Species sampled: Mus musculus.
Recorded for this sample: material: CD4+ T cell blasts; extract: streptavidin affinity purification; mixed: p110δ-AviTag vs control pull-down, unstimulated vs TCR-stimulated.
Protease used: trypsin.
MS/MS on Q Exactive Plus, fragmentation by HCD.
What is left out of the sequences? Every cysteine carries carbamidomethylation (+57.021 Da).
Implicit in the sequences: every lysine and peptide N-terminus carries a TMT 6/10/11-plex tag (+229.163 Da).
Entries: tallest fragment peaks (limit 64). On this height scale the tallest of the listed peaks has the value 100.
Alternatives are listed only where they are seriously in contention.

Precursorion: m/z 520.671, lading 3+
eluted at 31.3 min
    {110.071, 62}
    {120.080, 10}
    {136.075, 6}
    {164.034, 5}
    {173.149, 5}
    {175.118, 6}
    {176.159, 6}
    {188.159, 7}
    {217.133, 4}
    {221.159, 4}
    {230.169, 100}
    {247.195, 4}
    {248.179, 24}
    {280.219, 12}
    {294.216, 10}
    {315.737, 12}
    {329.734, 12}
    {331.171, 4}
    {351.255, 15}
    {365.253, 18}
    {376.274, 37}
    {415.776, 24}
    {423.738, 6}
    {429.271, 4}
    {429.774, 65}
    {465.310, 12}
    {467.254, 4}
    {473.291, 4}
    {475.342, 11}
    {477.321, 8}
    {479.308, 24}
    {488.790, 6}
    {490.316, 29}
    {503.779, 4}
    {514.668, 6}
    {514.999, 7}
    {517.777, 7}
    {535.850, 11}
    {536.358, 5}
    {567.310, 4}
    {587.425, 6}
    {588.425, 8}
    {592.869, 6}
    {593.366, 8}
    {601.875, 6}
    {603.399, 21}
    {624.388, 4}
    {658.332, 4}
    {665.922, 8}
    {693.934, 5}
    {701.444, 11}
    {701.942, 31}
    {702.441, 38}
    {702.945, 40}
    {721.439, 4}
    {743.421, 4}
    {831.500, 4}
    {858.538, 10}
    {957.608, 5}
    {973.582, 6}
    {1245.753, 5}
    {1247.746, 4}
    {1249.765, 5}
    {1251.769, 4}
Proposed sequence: KAAEVLNK
How sure: 0.99
Runners-up: none
Species: Mus musculus | Residues whose order the peaks leave open: none
Explained peaks:
mz,ion
230.169,tag ion
294.216,b1++
329.734,b2++
365.253,b3++
376.274,y1
429.774,b4++
473.291,y2-NH3
479.308,b5++
490.316,y2
514.668,precursor-H2O+++
514.999,precursor-NH3+++
535.850,b6++
587.425,b1
592.869,b7++
593.366,b7++ iso1
603.399,y3
858.538,b4
957.608,b5
973.582,y7